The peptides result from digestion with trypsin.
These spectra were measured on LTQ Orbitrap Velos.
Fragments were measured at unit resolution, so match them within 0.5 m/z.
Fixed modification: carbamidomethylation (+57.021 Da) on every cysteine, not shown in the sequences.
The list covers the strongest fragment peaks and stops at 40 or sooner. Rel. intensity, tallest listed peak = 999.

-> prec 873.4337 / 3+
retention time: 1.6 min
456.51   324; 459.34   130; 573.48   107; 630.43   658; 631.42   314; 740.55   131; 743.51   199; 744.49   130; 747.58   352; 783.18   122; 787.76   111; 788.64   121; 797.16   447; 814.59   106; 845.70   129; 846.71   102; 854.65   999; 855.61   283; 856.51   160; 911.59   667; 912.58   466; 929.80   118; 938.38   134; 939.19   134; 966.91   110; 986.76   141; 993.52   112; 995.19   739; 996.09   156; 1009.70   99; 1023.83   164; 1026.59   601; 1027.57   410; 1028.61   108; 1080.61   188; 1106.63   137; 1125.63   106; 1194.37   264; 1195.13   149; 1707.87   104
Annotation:
459.34 → y5
573.48 → y6
630.43 → y7
743.51 → y8
814.59 → y9
911.59 → y10
456.51 → y10^2+
1026.59 → y11
1125.63 → y12
993.52 → b9
1106.63 → b10
747.58 → b13^2+
797.16 → b14^2+
1707.87 → b15
854.65 → b15^2+
938.38 → b17^2+
995.19 → b18^2+
1023.83 → b19^2+
1080.61 → b20^2+
1194.37 → b23^2+
845.70 → b15-18^2+
929.80 → b17-18^2+
631.42 → y7 isotope
912.58 → y10 isotope
1027.57 → y11 isotope
Peptide: AHDINLTDLLEEEVDPALGNGGLGR
Conf.: 90%
Alternative assignments: none close
Elemental formula: C111H180N32O41; Theoretical neutral mass: 2617.2984 Da; Error: -7.3 ppm; Intensity explained: 79%; Bonds covered: 11 of 24; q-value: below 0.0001; Measured neutral mass: 2617.279 Da; Residues whose order the peaks leave open: A1-L9, G21-L23, G24-R25